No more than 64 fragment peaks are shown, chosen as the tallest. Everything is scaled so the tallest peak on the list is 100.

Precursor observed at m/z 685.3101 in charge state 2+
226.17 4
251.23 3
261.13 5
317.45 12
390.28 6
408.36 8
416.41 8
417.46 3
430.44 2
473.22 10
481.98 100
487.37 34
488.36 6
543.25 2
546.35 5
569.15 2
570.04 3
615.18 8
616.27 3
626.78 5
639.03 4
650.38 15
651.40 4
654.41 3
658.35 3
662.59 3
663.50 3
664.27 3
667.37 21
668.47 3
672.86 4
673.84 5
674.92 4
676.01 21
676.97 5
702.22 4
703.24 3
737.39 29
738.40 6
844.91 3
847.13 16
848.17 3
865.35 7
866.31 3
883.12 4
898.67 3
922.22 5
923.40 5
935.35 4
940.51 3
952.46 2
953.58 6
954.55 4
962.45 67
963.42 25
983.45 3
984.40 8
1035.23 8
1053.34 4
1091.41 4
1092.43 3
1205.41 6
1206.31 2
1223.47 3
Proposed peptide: EC(+45.99)EPQSYGIGLK, high, 99%
Modifications: methylthio (MMTS) blocking on C2
Chemical formula: C58H92N14O20S2
Error: +0.2 ppm
Share of listed intensity explained: 67%
Backbone bonds with an ion: 6 of 11
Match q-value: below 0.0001
Source protein: Electron transfer flavoprotein-ubiquinone oxidoreductase (BEMITA_LOCUS167, A0AAI8UPP6)
Location: 251-262
Measured neutral mass: 1368.606 Da
Order taken from the database: E1-E3, P4-Q5, G10-K12
What each peak is:
481.98 y9++
962.45 y9
487.37 y5
737.39 y7
963.42 y9 iso1
676.01 precursor-H2O++
650.38 y6
317.45 y3
473.22 y9-H2O++ or y9-NH3++
615.18 b5-H2O
1035.23 b9-H2O
1205.41 b11-H2O
738.40 y7 iso1
488.36 y5 iso1
923.40 b8-NH3
261.13 b2-H2O
922.22 b8-H2O
702.22 b6-H2O
1053.34 b9
651.40 y6 iso1
940.51 b8
1206.31 b11-H2O iso1
430.44 y4

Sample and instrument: Biological source: Bemisia tabaci. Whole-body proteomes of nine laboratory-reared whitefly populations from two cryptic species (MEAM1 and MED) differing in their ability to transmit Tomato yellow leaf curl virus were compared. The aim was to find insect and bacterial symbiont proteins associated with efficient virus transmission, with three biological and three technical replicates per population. Cleavage enzyme: trypsin. Spectra from LTQ Orbitrap Velos. Fragment tolerance: 0.5 m/z.